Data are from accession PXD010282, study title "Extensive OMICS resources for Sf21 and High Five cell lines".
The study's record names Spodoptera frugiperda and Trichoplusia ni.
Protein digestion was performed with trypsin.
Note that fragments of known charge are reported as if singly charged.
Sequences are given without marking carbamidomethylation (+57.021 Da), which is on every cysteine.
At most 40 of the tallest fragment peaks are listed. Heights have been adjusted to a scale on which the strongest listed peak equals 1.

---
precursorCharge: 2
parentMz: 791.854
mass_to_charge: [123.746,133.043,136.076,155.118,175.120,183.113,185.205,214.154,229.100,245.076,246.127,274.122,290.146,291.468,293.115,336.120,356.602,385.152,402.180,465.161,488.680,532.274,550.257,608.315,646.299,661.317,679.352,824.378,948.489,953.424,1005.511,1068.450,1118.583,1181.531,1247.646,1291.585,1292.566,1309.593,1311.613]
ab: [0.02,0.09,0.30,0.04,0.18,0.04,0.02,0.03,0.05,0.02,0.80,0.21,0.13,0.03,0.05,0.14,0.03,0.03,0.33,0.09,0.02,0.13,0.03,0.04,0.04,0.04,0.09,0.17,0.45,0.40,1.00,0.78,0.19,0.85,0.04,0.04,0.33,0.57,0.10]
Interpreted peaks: [(175.120, "y1 +R"), (290.146, "y2 +D"), (532.274, "y4 +LE"), (661.317, "y5 +E"), (824.378, "y6 +Y"), (953.424, "y7 +E"), (1068.450, "y8 +D"), (1181.531, "y9 +L"), (1309.593, "y10 +Q"), (274.122, "b2 +CL"), (402.180, "b3 +Q"), (1291.585, "y10-H2O"), (1292.566, "y10-NH3"), (646.299, "y10-H2O^2"), (385.152, "b3-NH3"), (133.043, "a1"), (246.127, "a2"), (245.076, "internal-DE"), (293.115, "internal-EY"), (136.076, "Imm-Y")]
ID: CLQLDEYELEDR 99%
Modifications: only the fixed ones; Calculated mass: 1581.6981 Da; Intensity explained: 69%; Observed mass: 1581.693 Da